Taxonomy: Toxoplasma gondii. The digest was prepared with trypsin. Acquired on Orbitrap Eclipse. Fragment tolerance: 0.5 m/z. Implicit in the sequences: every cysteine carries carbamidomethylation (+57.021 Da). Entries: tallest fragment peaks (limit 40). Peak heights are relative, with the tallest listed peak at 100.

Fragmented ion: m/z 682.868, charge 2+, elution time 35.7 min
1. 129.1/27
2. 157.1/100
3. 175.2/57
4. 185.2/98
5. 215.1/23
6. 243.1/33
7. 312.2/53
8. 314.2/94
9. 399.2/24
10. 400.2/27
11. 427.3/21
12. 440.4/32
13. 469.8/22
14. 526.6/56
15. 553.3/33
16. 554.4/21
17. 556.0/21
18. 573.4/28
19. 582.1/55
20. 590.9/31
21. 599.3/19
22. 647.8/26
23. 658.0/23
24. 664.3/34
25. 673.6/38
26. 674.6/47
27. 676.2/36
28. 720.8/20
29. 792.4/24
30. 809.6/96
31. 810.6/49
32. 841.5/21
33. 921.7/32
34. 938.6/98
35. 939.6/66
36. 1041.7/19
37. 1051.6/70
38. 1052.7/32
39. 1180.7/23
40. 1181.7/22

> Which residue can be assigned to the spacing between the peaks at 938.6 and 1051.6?
Subtraction gives 113.0, which matches the residue mass of leucine or isoleucine (L/I) (113.1).

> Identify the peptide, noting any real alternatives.
ALELEQQLQHR - 99%

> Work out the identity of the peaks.
a2 or y1-H2O (157.1), y7 (938.6), b2 (185.2), y6 (809.6), b3 (314.2), y8 (1051.6), y7 iso1 (939.6), y1 (175.2), y8^2+ (526.6), y2 (312.2), y6 iso1 (810.6), precursor-H2O^2+ (673.6), y4 (553.3), y8 iso1 (1052.7), y3 (440.4), y9^2+ (590.9), y10^2+ (647.8), y6-NH3 (792.4), a4 (399.2), y9 (1180.7), y7^2+ (469.8), b4 (427.3)

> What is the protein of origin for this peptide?
Guanylate-binding protein (TGME49_310220, S8G3K6), residues 1315 to 1325.

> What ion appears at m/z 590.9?
m/z 590.9 is identified as y9^2+, representing the last 9 residues (ELEQQLQHR), charge 2+.